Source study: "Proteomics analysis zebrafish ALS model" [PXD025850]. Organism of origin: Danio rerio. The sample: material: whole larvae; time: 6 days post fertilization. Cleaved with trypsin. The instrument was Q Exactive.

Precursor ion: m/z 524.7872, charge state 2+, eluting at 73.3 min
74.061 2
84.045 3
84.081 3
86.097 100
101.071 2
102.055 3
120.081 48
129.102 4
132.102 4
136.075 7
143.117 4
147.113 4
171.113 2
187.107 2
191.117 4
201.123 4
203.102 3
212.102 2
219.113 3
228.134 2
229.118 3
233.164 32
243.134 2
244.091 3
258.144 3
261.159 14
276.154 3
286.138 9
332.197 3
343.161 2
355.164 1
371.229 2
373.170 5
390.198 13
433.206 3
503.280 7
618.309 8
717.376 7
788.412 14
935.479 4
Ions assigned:
147.11,y1+ +K
276.15,y2+ +E
390.20,y3+ +N
503.28,y4+ +I
618.31,y5+ +D
717.38,y6+ +V
788.41,y7+ +A
935.48,y8+ +F
261.16,b2+ +IF
332.20,b3+ +A
129.10,y1-H2O+
258.14,y2-H2O+
373.17,y3-NH3+
233.16,a2+
143.12,internal-AV-CO
171.11,internal-AV
191.12,internal-FA-CO
201.12,internal-DI-CO
219.11,internal-FA
228.13,internal-IN
229.12,internal-DI
244.09,internal-NE
286.14,internal-AVD
343.16,internal-DIN
433.21,internal-FAVD
84.05,Imm-E-H2O
84.08,Imm-K-NH3
86.10,Imm-L/I
102.06,Imm-E
120.08,Imm-F
Proposed peptides:
#1 IFAVDINEK [0.99]
PTMs: none
Chemical formula: C48H77N11O15
Theoretical neutral mass: 1047.5601 Da
Precursor mass error: -0.2 ppm
Share of listed intensity explained: 92%
Bond coverage: 8 of 8
Measured neutral mass: 1047.560 Da
Order taken from the database: none